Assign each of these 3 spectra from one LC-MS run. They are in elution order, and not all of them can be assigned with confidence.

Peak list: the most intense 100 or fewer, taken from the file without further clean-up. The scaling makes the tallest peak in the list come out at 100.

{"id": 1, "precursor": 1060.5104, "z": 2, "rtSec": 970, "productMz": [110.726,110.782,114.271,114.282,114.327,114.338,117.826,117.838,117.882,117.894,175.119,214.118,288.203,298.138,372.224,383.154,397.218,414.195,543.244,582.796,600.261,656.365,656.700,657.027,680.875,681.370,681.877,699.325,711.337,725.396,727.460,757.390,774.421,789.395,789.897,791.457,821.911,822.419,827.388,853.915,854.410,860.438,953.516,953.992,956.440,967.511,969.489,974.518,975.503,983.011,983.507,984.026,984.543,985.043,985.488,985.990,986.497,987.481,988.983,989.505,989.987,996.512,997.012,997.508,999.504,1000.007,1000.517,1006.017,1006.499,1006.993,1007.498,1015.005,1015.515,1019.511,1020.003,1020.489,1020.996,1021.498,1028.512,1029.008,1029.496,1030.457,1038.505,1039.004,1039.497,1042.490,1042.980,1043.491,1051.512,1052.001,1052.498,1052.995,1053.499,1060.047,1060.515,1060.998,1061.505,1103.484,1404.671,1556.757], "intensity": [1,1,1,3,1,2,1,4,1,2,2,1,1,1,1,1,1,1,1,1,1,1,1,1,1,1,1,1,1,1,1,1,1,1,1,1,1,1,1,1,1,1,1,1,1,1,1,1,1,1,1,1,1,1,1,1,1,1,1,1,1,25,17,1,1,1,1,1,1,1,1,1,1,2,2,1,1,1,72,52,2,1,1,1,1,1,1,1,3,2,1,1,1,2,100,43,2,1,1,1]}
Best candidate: AAAAEEGVQEM(+15.99)PERVM(+15.99)TIR (about even)
Interpreted peaks: 1060.515 is p²⁺; 1028.512 is p-CH4SO²⁺; 1029.008 is p-CH4SO²⁺ M+1; 1051.512 is p-H2O²⁺; 1052.001 is p-NH3²⁺; 175.119 is y1; 789.395 is y13²⁺; 757.390 is y13-CH4SO²⁺; 789.897 is y13²⁺ M+1; 1000.517 is y8-NH3; 822.419 is y14-CH4SO²⁺ M+1; 791.457 is y6; 853.915 is y14²⁺; 956.440 is b10; 699.325 is b8; 821.911 is y14-CH4SO²⁺; 1052.498 is p-NH3²⁺ M+1; 854.410 is y14²⁺ M+1; 1103.484 is b11; 582.796 is y9²⁺; 543.244 is b6; 727.460 is y6-CH4SO; 214.118 is b3; 600.261 is b7; 414.195 is b5; 372.224 is y3-NH3; 827.388 is b9; 288.203 is y2; 1404.671 is y11-NH3; 774.421 is y6-NH3; 711.337 is y11²⁺

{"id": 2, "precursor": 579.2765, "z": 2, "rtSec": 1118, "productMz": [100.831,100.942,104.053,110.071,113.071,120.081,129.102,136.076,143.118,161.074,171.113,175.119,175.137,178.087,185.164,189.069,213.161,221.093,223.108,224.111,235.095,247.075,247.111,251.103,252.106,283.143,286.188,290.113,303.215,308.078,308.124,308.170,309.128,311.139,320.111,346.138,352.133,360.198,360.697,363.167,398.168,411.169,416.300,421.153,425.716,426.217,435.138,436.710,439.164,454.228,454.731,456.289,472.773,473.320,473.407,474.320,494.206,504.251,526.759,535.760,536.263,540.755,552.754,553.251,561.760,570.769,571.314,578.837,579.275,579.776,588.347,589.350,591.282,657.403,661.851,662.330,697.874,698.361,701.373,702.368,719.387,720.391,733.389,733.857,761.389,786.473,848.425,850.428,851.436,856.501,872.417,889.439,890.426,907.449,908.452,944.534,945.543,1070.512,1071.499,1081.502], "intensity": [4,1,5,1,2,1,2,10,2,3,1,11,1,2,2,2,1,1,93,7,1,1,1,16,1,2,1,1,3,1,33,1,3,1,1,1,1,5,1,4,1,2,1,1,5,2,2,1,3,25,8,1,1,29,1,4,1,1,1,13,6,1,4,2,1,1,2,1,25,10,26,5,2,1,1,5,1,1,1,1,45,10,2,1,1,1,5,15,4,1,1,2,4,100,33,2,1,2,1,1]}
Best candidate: SYGMMDGIKR (almost certain)
PTMs: none
Formula: C48H80N14O15S2
Explained intensity: 89%
Cleavages seen: 9 of 9
Interpreted peaks: 907.449 is y8; 223.108 is a2; 719.387 is y6; 308.124 is b3; 908.452 is y8 M+1; 473.320 is y4; 588.347 is y5; 454.228 is y8²⁺; 579.275 is p²⁺; 251.103 is b2; 850.428 is y7; 535.760 is y9²⁺; 175.119 is y1; 720.391 is y6 M+1; 136.076 is imm(Y); 579.776 is p²⁺ M+1; 454.731 is y8²⁺ M+1; 224.111 is a2 M+1; 536.263 is y9²⁺ M+1; 425.716 is y7²⁺; 360.198 is y6²⁺; 589.350 is y5 M+1; 104.053 is imm(M); 474.320 is y4 M+1; 851.436 is y7 M+1; 890.426 is y8-NH3; 309.128 is b3 M+1; 161.074 is GM-CO internal; 439.164 is b4; 303.215 is y2; 189.069 is GM internal; 889.439 is y8-H2O; 426.217 is y7²⁺ M+1; 143.118 is GI-CO internal; 1070.512 is y9; 435.138 is GMMD internal; 411.169 is a4; 416.300 is y3; 221.093 is YG internal; 171.113 is GI internal; 290.113 is b3-H2O; 286.188 is y2-NH3; 360.697 is y6²⁺ M+1; 352.133 is YGM internal; 456.289 is y4-NH3; 247.075 is MD internal; 421.153 is b4-H2O; 252.106 is b2 M+1; 526.759 is y9-H2O²⁺; 320.111 is GMM internal; 701.373 is y6-H2O
Further peaks fit a co-eluting peptide: YFSVASGGGTGR/2 at m/z 579.78, with 311.139 is b2; 398.168 is b3; 504.251 is y6; 591.282 is y7; 761.389 is y9; 848.425 is y10

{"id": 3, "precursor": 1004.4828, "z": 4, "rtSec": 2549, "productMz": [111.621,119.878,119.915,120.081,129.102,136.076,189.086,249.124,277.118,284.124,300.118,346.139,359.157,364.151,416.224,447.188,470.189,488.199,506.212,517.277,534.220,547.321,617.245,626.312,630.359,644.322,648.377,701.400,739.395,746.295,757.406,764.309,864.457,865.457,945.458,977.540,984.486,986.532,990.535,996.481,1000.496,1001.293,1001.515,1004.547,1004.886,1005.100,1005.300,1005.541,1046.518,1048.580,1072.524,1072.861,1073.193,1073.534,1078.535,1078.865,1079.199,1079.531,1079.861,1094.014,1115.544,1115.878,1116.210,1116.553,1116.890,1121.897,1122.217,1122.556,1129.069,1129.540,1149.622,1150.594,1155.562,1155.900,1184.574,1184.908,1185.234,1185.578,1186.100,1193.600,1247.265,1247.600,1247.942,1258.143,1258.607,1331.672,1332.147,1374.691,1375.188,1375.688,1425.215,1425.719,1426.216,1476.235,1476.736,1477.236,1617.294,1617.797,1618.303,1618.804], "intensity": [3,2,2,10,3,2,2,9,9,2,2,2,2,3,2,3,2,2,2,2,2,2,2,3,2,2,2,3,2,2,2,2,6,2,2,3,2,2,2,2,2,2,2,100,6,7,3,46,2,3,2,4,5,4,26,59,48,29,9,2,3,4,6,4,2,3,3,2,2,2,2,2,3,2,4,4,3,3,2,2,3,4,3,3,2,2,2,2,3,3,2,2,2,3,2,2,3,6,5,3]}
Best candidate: FESTSTEPGETTSFEEYLTRMKEGQTAIYALTGPSR (almost certain)
PTMs: none
Formula: C174H268N44O63S
Explained intensity: 45%
Cleavages seen: 14 of 35
Species: Akkermansia muciniphila
Interpreted peaks: 1078.865 is y29³⁺ M+1; 1079.199 is y29³⁺ M+2; 1079.531 is y29³⁺ M+3; 1078.535 is y29³⁺; 120.081 is imm(F); 249.124 is a2; 277.118 is b2; 1617.797 is y29²⁺ M+1; 864.457 is y8; 1618.303 is y29²⁺ M+2; 1617.294 is y29²⁺; 701.400 is y7; 1618.804 is y29²⁺ M+3; 364.151 is b3; 1375.188 is y24²⁺ M+1; 977.540 is y9; 1048.580 is y10; 1375.688 is y24²⁺ M+2; 447.188 is b4-H2O; 865.457 is y8 M+1; 630.359 is y6; 1425.719 is y25²⁺ M+1; 517.277 is y5; 416.224 is y4; 284.124 is EPG internal; 1149.622 is y11; 1374.691 is y24²⁺; 990.535 is y18²⁺; 1426.216 is y25²⁺ M+2; 764.309 is b7-H2O; 136.076 is imm(Y); 1425.215 is y25²⁺; 534.220 is b5-H2O; 346.139 is b3-H2O

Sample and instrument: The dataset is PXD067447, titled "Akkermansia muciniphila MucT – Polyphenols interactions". Taxon: Akkermansia muciniphila ATCC BAA-835. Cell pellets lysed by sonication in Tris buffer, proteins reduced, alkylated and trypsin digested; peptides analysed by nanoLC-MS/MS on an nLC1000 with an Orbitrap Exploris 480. Cleavage enzyme: trypsin. Spectra from Orbitrap Exploris 480, fragmentation method HCD.